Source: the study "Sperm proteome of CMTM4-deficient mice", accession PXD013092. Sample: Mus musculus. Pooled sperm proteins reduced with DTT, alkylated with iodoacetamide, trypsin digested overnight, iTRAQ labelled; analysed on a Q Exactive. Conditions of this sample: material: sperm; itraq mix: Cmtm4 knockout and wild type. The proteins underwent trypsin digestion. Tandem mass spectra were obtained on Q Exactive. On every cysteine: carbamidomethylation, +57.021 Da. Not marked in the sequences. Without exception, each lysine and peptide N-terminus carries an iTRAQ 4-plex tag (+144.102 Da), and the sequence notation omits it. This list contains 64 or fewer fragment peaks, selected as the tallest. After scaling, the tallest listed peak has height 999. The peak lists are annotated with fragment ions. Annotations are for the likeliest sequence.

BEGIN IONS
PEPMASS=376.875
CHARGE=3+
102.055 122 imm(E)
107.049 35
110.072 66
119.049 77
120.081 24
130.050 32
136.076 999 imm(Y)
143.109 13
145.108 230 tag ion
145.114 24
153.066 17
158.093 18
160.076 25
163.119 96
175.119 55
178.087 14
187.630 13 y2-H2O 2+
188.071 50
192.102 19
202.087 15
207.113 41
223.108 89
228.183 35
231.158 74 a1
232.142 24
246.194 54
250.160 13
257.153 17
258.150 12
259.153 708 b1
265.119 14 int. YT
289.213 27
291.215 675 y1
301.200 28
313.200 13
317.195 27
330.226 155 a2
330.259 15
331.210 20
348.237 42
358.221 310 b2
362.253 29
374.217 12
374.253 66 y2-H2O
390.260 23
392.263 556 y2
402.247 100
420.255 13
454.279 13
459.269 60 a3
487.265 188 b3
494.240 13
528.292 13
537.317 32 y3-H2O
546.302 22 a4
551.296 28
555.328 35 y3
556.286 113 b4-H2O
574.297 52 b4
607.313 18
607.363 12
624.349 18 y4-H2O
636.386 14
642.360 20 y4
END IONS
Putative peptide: NVESYTK, 99%
Modifications: only the fixed ones
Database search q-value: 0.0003
Source protein: Dolichyl-diphosphooligosaccharide--protein glycosyltransferase subunit 1 (Rpn1, Q91YQ5)
Observed mass: 1127.603 Da